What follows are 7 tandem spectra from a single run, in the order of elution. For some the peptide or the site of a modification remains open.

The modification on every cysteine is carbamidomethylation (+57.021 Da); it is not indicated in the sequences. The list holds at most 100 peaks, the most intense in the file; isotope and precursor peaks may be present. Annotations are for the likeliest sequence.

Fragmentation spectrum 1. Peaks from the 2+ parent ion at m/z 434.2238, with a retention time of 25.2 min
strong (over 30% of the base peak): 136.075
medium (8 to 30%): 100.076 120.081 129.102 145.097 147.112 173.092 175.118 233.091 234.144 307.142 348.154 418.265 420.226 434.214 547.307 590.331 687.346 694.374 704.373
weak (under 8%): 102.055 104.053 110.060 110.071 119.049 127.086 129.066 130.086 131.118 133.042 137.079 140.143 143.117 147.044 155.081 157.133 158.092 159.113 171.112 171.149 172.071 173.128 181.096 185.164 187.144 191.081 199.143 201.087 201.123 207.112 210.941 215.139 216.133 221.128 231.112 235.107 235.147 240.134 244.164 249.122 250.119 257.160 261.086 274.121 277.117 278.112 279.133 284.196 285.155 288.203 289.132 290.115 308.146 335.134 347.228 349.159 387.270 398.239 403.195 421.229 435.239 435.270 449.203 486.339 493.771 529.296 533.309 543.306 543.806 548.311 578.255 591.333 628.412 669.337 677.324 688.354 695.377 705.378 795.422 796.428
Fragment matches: y1 (147.112), y2 (307.142), y3 (420.226), y6 (704.373), b2 (235.107), y1-H2O (129.102), y1-NH3 (130.086), y2-H2O (289.132), y2-NH3 (290.115), y3-NH3 (403.195), y6-NH3 (687.346), a2 (207.112), int. AVN (285.155), int. AVNI (398.239), C(cam) immonium (133.042), Y immonium (136.075), Y immonium isotope (137.079), y2 isotope (308.146), y3 isotope (421.229), y6-NH3 isotope (688.354), y6 isotope (705.378)
Best hit: YAVNICK
Confidence: more likely than not
Competing matches: none found
Measured neutral mass: 866.433 Da
Probably co-isolated: ATFEAISK/2 at m/z 433.74, with b2 (173.092), y2 (234.144), y3 (347.228), y4 (418.265), b4 (449.203), y5 (547.307), y6 (694.374), y7 (795.422)

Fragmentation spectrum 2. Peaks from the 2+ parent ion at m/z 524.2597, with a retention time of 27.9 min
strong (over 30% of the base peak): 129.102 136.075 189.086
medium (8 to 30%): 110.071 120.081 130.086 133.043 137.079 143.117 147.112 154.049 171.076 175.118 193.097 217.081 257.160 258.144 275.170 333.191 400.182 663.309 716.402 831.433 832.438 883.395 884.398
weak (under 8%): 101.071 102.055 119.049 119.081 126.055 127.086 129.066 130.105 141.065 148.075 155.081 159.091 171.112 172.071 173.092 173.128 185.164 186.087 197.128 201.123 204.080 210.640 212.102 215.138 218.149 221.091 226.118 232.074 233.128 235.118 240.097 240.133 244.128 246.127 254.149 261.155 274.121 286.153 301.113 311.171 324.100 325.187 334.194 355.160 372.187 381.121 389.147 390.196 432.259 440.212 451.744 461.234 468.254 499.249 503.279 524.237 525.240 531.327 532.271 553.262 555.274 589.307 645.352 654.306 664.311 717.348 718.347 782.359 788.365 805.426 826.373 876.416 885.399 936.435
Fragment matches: y1 (147.112), y2 (333.191), y3 (432.259), y4 (531.327), y6 (716.402), y7 (831.433), b2 (217.081), y1-H2O (129.102), y1-NH3 (130.086), b8-H2O (883.395), a2 (189.086), int. DGQ (301.113), int. DGQV (400.182), Q immonium (101.071), E immonium (102.055), W immonium (159.091), y1-H2O isotope (130.105), y2 isotope (334.194), y7 isotope (832.438), b8-H2O isotope (884.398), b8-H2O 2nd isotope (885.399)
Best hit: SEDGQVVWK
Confidence: highly likely
Competing matches: none found
Modified residues: none
Calculated monoisotopic mass: 1046.5033 Da
Measured neutral mass: 1046.505 Da

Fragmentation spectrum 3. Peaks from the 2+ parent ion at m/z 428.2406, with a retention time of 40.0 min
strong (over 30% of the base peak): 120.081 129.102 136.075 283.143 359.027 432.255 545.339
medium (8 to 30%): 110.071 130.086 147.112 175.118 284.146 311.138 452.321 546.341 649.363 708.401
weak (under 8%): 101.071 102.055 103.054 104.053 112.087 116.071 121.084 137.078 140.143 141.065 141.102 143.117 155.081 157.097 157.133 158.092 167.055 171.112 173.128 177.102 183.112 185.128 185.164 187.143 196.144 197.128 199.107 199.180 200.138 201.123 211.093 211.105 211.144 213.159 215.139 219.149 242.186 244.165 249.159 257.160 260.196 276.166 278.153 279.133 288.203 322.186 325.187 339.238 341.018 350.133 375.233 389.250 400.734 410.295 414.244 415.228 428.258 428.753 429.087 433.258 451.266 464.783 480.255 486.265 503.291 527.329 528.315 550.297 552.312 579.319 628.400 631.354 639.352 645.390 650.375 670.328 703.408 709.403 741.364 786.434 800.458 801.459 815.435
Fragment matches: no assignments
Best hit: no confident match
Measured neutral mass: 854.467 Da

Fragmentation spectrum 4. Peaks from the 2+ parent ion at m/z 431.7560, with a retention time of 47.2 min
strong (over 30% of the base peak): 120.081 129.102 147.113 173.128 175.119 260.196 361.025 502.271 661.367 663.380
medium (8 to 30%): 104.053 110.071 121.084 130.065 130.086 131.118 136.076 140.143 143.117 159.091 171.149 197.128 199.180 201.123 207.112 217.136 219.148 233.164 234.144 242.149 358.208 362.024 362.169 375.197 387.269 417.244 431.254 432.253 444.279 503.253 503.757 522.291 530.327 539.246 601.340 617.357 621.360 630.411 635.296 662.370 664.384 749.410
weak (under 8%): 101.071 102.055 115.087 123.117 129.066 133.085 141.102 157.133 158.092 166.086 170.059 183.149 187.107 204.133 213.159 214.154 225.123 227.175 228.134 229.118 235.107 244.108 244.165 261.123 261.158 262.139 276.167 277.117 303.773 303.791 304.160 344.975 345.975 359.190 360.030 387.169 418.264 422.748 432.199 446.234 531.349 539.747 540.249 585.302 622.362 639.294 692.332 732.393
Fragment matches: y1 (147.113), y2 (260.196), y4 (522.291), y5 (621.360), y6 (749.410), b2 (242.149), y1-H2O (129.102), y1-NH3 (130.086), y6-NH3 (732.393), b2-NH3 (225.123), b5-H2O (585.302), a2 (214.154), precursor-H2O++ (422.748), int. VFD (362.169), Q immonium (101.071), F immonium (120.081), F immonium isotope (121.084), y5 isotope (622.362)
Best hit: IQVFDIK
Confidence: highly likely
Competing matches: none found
Modified residues: none
Calculated monoisotopic mass: 861.4960 Da
Measured neutral mass: 861.497 Da

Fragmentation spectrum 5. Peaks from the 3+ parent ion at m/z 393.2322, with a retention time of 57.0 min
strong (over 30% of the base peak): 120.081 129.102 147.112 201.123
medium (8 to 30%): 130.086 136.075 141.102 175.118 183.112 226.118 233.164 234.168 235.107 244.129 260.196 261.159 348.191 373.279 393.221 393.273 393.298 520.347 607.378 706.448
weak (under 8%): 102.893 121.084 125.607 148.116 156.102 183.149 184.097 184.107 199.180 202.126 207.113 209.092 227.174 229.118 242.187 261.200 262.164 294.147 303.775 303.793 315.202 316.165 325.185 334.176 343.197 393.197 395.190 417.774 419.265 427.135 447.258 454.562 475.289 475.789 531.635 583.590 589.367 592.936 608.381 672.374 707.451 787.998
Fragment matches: no assignments
Best hit: unassigned
Measured neutral mass: 1176.675 Da

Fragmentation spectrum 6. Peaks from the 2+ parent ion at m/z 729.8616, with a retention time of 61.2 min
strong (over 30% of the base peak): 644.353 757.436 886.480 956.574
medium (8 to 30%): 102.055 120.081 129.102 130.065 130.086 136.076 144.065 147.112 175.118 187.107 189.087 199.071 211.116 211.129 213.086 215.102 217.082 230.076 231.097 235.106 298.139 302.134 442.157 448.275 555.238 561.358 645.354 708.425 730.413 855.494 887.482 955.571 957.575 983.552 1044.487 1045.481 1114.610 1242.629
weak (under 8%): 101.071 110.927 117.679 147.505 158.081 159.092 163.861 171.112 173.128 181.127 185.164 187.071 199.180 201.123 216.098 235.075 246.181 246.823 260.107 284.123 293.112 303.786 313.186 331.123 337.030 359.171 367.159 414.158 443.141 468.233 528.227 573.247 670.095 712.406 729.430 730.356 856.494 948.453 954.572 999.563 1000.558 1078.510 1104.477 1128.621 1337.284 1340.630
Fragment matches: no assignments
Best hit: none found
Measured neutral mass: 1457.709 Da

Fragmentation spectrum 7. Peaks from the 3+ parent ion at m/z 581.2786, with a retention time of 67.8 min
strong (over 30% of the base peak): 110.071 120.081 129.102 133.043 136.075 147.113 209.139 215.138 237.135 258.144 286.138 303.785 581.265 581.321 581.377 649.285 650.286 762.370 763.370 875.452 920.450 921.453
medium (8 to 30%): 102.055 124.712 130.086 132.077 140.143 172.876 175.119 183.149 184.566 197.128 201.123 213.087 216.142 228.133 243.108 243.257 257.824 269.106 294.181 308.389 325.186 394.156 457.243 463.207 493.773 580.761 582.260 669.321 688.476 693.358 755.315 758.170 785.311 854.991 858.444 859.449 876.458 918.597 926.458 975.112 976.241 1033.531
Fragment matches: no assignments
Best hit: not identified
Measured neutral mass: 1740.814 Da

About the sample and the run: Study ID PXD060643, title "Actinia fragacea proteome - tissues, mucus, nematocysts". The sample was sourced from Actinia fragacea. The sample: material: nematocysts; extract: SDT buffer protein extract, trypsin digest. Proteins were digested with trypsin. Which instrument? Q Exactive HF.